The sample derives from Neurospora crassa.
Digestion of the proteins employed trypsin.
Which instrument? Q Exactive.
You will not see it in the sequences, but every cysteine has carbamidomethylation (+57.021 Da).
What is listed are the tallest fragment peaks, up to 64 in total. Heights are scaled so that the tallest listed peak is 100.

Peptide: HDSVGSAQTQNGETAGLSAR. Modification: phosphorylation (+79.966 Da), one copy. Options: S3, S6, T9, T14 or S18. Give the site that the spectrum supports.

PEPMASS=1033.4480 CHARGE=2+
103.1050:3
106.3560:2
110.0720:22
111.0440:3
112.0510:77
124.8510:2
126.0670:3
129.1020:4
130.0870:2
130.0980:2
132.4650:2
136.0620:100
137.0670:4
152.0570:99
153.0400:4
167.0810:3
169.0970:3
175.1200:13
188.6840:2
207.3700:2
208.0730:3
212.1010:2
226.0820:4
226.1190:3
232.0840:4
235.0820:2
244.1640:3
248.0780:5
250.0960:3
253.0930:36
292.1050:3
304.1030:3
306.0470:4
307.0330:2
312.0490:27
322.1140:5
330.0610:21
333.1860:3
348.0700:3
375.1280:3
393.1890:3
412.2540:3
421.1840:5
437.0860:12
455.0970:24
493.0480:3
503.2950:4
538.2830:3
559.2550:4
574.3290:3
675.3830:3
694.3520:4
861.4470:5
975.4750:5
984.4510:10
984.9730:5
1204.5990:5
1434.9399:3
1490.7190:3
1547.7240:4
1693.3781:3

The site is S3, and the peptide is written HDS(+79.97)VGSAQTQNGETAGLSAR. A modification at S3 accounts for y15 at 1490.7190 and y16 at 1547.7240, whereas one at S6 does not. Evidence: y12 at 1204.5990, y15 at 1490.7190 and y16 at 1547.7240. Fits S3. Does not fit T9. y9 at 861.4470, y10 at 975.4750 and y12 at 1204.5990 can be explained by S3 but not by T14.

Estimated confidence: 98%
Identified fragments:
  110.0720 Imm-H
  175.1200 y1
  235.0820 b2-H2O
  253.0930 b2
  322.1140 b3-H3PO4
  333.1860 y3
  421.1840 b4-H3PO4
  503.2950 y5
  574.3290 y6
  675.3830 y7
  861.4470 y9
  975.4750 y10
  984.4510 prec-H3PO4²⁺
  1204.5990 y12
  1490.7190 y15
  1547.7240 y16